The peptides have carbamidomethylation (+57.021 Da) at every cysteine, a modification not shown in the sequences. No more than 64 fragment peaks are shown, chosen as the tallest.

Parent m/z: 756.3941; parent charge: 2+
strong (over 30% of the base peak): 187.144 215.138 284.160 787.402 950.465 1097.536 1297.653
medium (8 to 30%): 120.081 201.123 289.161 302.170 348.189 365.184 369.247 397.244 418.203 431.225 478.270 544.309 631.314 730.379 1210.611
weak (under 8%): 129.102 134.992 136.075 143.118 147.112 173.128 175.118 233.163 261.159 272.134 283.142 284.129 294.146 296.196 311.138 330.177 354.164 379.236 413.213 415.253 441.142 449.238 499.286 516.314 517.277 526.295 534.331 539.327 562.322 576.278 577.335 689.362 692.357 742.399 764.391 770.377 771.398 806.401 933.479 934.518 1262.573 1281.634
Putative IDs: {"TLSLFYGVNVENR": "high"}
Elemental formula: C68H106N18O21 | Monoisotopic mass: 1510.7780 Da | Error: -2.9 ppm | Explained intensity: 84% | Backbone bonds with an ion: 11 of 12 | Source protein: MORC family CW-type zinc finger protein 1 (MORC1, Q86VD1) | Residues: 351-363 | Organism: Homo sapiens | Precursor neutral mass: 1510.774 Da
Assigned peaks: y1 +R 175.118, y2 +N 289.161, y3 +E 418.203, y4 +V 517.277, y5 +N 631.314, y6 +V 730.379, y7 +G 787.402, y8 +Y 950.465, y9 +F 1097.536, y10 +L 1210.611, y11 +S 1297.653, b2 +TL 215.138, b3 +S 302.170, b4 +L 415.253, b5 +F 562.322, y2-NH3 272.134, y7-NH3 770.377, b3-H2O 284.160, b4-H2O 397.244, b5-H2O 544.309, b7-H2O 764.391, a2 187.144, a5 534.331, int. LS-CO 173.128, int. LS 201.123, int. LF-CO 233.163, int. LF 261.159, int. FY-CO 283.142, int. FY 311.138, int. SLF-H2O 330.177, int. SLF 348.189, Imm-F 120.081, Imm-Y 136.075

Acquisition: The sample was obtained from Homo sapiens. Digestion was done with trypsin. The method of fragmentation was HCD.